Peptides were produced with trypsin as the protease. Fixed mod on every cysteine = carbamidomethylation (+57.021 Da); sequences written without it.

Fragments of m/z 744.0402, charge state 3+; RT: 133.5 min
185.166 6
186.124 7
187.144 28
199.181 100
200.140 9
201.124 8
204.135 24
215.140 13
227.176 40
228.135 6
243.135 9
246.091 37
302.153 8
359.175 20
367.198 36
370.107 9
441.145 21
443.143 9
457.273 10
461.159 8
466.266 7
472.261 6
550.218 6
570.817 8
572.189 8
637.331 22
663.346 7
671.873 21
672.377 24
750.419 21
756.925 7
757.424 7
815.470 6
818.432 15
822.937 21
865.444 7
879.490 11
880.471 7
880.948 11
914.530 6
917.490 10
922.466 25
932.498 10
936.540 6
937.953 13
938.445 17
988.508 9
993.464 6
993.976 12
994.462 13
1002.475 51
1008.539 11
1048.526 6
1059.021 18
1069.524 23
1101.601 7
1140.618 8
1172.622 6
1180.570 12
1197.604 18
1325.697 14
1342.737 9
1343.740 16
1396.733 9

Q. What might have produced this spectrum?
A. {"ILEDDTFAKQFGDLGNVYGK": "almost certain, 99%"}

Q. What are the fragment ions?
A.
y2 204.135
y3 367.198
y4 466.266
y6 637.331
y7 750.419
y8 865.444
y9 922.466
y10 1069.524
y11 1197.604
y12 1325.697
y12 2+ 663.346
y13 1396.733
y15 2+ 822.937
y17 2+ 937.953
y18 2+ 1002.475
y19 2+ 1059.021
b2 227.176
y2-H2O 186.124
y11-NH3 1180.570
y18-H2O 2+ 993.464
y18-NH3 2+ 993.976
a2 199.181
internal AK 200.140
internal LE-CO 215.140
internal LE 243.135

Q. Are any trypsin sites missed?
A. Cleavage did not occur after K9; the total is 1.

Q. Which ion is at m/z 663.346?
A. At m/z 663.346: y12 2+, corresponding to the last 12 residues (KQFGDLGNVYGK), charge 2+.